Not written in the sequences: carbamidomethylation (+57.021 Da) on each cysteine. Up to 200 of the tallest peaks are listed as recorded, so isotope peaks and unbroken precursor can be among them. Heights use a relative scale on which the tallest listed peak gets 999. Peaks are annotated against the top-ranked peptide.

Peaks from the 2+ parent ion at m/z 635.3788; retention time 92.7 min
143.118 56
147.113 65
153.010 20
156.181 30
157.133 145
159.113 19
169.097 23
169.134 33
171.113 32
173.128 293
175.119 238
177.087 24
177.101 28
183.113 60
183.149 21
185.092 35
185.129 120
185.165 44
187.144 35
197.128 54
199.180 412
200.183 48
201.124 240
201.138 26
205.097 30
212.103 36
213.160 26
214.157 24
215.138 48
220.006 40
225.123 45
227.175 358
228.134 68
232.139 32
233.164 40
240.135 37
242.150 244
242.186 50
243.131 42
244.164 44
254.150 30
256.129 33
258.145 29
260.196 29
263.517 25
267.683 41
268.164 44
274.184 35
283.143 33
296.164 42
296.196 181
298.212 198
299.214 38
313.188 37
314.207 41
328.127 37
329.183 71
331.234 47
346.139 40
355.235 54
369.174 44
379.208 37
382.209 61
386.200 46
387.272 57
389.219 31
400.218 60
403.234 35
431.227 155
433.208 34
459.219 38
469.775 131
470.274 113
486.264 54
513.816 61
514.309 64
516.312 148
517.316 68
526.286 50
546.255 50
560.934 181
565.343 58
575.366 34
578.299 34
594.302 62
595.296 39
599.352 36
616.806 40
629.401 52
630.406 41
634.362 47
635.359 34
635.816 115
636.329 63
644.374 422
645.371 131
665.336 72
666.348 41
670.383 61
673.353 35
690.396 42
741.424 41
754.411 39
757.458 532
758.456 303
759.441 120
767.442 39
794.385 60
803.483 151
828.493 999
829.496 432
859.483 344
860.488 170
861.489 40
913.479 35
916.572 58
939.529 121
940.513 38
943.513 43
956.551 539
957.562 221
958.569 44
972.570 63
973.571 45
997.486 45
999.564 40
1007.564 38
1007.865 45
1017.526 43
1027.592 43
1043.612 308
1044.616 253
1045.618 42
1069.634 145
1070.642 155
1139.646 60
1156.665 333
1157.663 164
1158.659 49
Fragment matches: 157.133 (internal AI-CO); 173.128 (a2); 175.119 (y1); 183.113 (b2-H2O); 185.129 (internal AI); 185.165 (internal LV-CO); 201.124 (b2); 213.160 (internal LV); 242.150 (internal LQ); 274.184 (y2); 296.196 (b3-H2O); 313.188 (internal LQA); 314.207 (b3); 329.183 (internal SLQ); 387.272 (y3); 400.218 (internal SLQA); 516.312 (y4); 517.316 (y4 M+1); 644.374 (y5); 757.458 (y6); 758.456 (y6 M+1); 828.493 (y7); 829.496 (y7 M+1); 939.529 (y8-NH3); 956.551 (y8); 957.562 (y8 M+1); 958.569 (y8 M+2); 1069.634 (y9); 1070.642 (y9 M+1); 1139.646 (y10-NH3); 1156.665 (y10); 1157.663 (y10 M+1); 1158.659 (y10 M+2)
Possible sequences:
1. ISLQAIQQ[+0.9840]LVR (95%)
Mods: deamidation on Q8
Chemical formula: C56H100N16O17
Theoretical neutral mass: 1268.7452 Da
Cleavages seen: 10 of 10
Organism: Homo sapiens
Precursor neutral mass: 1268.743 Da
Stretches of unproven order: none

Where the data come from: In terms of species, the sample is from Homo sapiens. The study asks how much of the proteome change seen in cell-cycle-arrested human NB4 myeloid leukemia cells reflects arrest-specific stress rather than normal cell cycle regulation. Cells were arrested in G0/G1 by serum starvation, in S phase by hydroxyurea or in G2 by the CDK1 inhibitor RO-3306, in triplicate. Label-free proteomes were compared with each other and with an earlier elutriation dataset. Sample conditions: strain: NB4; material: cells; medium: RPMI-1640; method: label-free nanoLC-MS/MS, Q Exactive, Top10 HCD. Digestion enzyme: trypsin. Method used for fragmentation: HCD.